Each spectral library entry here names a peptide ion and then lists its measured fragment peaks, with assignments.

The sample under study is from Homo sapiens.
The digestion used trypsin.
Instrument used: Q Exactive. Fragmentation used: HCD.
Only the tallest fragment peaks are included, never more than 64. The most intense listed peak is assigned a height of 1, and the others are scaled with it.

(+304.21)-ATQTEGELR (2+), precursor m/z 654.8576
[
- 1153.590:1.000
- 288.203:0.909 = y2
- 1148.572:0.808
- 175.119:0.777 = y1
- 1152.586:0.767
- 1151.583:0.676
- 474.267:0.613 = y4
- 1147.573:0.352
- 376.251:0.261 = b1
- 271.176:0.212 = y2-NH3
- 158.092:0.197 = y1-NH3
- 605.358:0.192 = b3
- 1021.511:0.191 = b7
- 1135.566:0.168
- 230.170:0.153
- 1131.551:0.143
- 933.464:0.139 = y8
- 1134.563:0.133
- 477.299:0.132 = b2
- 1079.545:0.122
- 1130.551:0.116
- 102.055:0.113 = imm. E
- 230.114:0.107 = internal-TQ
- 348.257:0.106 = a1
- 892.469:0.105 = b6
- 835.448:0.102 = b5
- 706.406:0.099 = b4
- 305.214:0.093 = intact tag
- 156.113:0.092
- 1133.560:0.092
- 187.071:0.088 = internal-EG
- 112.087:0.085 = imm. R-NH3
- 704.357:0.085 = y6
- 1004.501:0.079
- 832.417:0.068 = y7
- 603.310:0.068 = y5
- 457.241:0.065 = y4-NH3
- 1108.561:0.063
- 116.071:0.063
- 993.519:0.060 = a7
- 1179.578:0.056
- 231.098:0.055 = internal-TE
- 344.701:0.055
- 1104.542:0.053
- 1177.569:0.053
- 115.087:0.051
- 688.397:0.049 = b4-H2O
- 632.844:0.047
- 288.119:0.047 = internal-TEG
- 1107.560:0.047
- 645.852:0.046 = parent-H2O++
- 212.103:0.046 = internal-TQ-H2O
- 110.072:0.045
- 331.161:0.044 = internal-TQT
- 439.230:0.043
- 399.150:0.042
- 300.155:0.041 = internal-GEL
- 577.362:0.041 = a3
- 1092.551:0.041
- 101.071:0.040 = imm. Q
- 459.289:0.036 = b2-H2O
- 298.103:0.035
- 313.150:0.034 = internal-TQT-H2O
- 815.390:0.034 = y7-NH3
]
Assignment confidence: high